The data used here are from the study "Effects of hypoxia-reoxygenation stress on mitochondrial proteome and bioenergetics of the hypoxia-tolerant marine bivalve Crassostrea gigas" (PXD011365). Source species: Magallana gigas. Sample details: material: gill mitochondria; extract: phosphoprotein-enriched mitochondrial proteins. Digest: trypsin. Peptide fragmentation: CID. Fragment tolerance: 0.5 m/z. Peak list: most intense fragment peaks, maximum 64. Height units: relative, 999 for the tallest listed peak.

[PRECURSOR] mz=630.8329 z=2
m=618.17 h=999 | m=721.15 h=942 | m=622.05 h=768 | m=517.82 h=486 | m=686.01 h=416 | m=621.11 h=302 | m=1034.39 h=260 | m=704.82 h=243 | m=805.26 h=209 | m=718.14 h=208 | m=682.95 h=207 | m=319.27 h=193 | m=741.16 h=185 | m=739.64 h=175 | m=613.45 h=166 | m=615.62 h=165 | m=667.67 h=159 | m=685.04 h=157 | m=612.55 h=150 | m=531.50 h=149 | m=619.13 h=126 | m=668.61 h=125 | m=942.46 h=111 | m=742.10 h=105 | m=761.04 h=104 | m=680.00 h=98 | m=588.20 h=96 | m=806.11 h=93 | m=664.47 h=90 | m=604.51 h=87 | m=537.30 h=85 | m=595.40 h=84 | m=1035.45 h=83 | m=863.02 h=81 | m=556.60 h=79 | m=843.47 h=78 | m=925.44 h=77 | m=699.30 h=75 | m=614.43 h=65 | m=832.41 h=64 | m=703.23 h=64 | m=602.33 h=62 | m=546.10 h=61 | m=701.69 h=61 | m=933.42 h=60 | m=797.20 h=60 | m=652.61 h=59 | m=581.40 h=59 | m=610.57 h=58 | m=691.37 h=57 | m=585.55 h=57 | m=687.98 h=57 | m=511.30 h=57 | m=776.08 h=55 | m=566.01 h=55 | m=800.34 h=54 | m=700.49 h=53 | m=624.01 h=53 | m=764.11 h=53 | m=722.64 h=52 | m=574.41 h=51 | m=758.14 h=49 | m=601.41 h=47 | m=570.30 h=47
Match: LITQNC(cam)LVN(deam)GK [95%]
Matched intensity: 28%
Neutral mass: 1259.651 Da
Order taken from the database: N9-K11
Matched peaks: 319.27 [y3] | 517.82 [y9++] | 531.50 [y5] | 570.30 [b5] | 574.41 [y10++] | 622.05 [precursor-H2O++] | 691.37 [y6] | 805.26 [y7] | 806.11 [y7 isotope] | 843.47 [b7] | 925.44 [b8-NH3] | 933.42 [y8] | 942.46 [b8] | 1034.39 [y9] | 1035.45 [y9 isotope]